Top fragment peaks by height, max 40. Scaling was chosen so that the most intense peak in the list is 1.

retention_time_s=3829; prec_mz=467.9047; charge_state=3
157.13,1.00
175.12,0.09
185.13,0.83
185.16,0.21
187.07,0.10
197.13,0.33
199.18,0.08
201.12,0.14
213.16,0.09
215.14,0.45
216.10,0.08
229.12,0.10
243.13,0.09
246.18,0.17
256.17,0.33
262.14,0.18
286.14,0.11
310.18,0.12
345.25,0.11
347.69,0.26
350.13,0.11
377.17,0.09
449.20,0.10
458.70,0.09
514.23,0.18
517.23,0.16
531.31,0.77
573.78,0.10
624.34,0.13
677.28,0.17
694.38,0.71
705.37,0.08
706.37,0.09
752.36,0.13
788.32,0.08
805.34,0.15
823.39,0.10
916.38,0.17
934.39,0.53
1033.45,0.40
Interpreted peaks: 262.14 -> y2; 377.17 -> y3; 514.23 -> y4; 677.28 -> y5; 805.34 -> y6; 934.39 -> y7; 1033.45 -> y8; 517.23 -> y8^2+; 573.78 -> y9^2+; 185.13 -> b2; 256.17 -> b3; 788.32 -> y6-NH3; 916.38 -> y7-H2O; 458.70 -> y7-H2O^2+; 157.13 -> a2; 185.16 -> int LV-CO; 201.12 -> int VE-CO; 213.16 -> int LV; 229.12 -> int VE
Likeliest peptide: LAALVEQYHDDK [99%]
Modified residues: none | Elemental formula: C62H96N16O21 | Error: -0.9 ppm | Explained intensity: 54% | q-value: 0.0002 | Protein: Proline--tRNA ligase (proS, O66690) | Protein positions: 449-460 | Organism: Aquifex aeolicus | Specificity: one end was not made by the enzyme

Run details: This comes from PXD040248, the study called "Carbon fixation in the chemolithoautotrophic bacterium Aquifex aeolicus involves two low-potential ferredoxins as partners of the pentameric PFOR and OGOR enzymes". The sample originates from Aquifex aeolicus. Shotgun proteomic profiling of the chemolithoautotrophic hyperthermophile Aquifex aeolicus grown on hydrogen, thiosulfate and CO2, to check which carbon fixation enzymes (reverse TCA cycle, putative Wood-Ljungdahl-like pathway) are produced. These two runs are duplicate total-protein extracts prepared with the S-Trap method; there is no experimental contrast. Recorded for this sample: strain: VF5; material: cells; medium: SME mineral medium with thiosulfate under H2/CO2; time: late exponential phase; extract: total protein extract (5% SDS), S-Trap digestion. The protease here was trypsin. Spectra were acquired by HCD fragmentation; the instrument was Q Exactive.